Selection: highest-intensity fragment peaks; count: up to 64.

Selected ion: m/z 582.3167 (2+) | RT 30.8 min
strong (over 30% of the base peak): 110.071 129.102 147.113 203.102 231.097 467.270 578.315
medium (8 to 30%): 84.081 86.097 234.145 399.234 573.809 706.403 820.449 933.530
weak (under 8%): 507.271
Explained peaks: 231.10: b2, 129.10: y1-H2O, 203.10: a2, 467.27: y9++, 147.11: y1, 578.32: y6, 820.45: y8, 933.53: y9, 234.15: y2, 84.08: K-NH3 immonium, 706.40: y7, 86.10: L/I immonium, 573.81: prec-NH3++, 507.27: y5
Assignment: TELNKATATSK (99%)
Molecular formula: C48H86N14O19; Precursor mass error: -0.4 ppm; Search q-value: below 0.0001; Observed mass: 1162.619 Da; Residues whose order the peaks leave open: T1-E2, T7-T9

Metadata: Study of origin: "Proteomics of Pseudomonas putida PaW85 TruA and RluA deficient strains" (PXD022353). Taxon: Pseudomonas putida KT2440. Sample conditions: strain: PaW85 (KT2440 isogenic); material: whole cells; genotype: rluA deletion; medium: M9 glucose + casamino acids; time: mid-log phase. Cleavage enzyme: trypsin. The instrument used was LTQ Orbitrap XL.